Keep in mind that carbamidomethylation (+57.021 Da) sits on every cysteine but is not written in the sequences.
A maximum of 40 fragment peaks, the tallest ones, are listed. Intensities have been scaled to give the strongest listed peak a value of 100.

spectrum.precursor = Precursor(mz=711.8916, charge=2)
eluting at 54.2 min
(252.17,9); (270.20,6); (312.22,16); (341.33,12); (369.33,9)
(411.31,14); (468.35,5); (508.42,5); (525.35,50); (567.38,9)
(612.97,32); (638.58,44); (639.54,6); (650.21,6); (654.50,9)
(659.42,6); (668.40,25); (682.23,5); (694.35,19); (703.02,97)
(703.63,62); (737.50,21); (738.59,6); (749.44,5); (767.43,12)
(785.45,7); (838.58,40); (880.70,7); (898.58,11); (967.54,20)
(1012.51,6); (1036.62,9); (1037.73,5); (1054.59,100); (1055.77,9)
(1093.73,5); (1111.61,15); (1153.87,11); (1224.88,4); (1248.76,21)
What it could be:
#1 PTAVSETVLNVHR - 99%
Mods: none; Formula: C61H103N19O20; Calculated monoisotopic mass: 1421.7627 Da; Share of listed intensity explained: 85%; Bonds covered: 11 of 12; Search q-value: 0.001
Assignments: b3-H2O 252.17, b3 270.20, y2 312.22, a4 341.33, b4 or y6++ 369.33, y3 411.31, y4-NH3 508.42, y4 525.35, b6-H2O 567.38, y11++ 612.97, y5 638.58, y5 isotope 639.54, y12-H2O++ 654.50, b7-H2O 668.40, p-H2O++ 703.02, y6 737.50, y6 isotope 738.59, b8-H2O 767.43, b8 785.45, y7 838.58, b9 898.58, y8 967.54, b10 1012.51, y9-H2O 1036.62, y9-H2O isotope 1037.73, y9 1054.59, y9 isotope 1055.77, b11-H2O 1093.73, b11 1111.61, y10 1153.87, y11 1224.88, b12 1248.76

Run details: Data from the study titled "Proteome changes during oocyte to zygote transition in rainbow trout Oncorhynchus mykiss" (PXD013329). The sample under study is from Oncorhynchus mykiss. Experimental condition: material: egg; extract: 1% SDS lysate, in-gel trypsin digest. The enzyme used for digestion was trypsin. The measurements used LTQ Orbitrap Elite as the mass spectrometer and CID for fragmentation. Fragment m/z values are accurate only to about 0.5.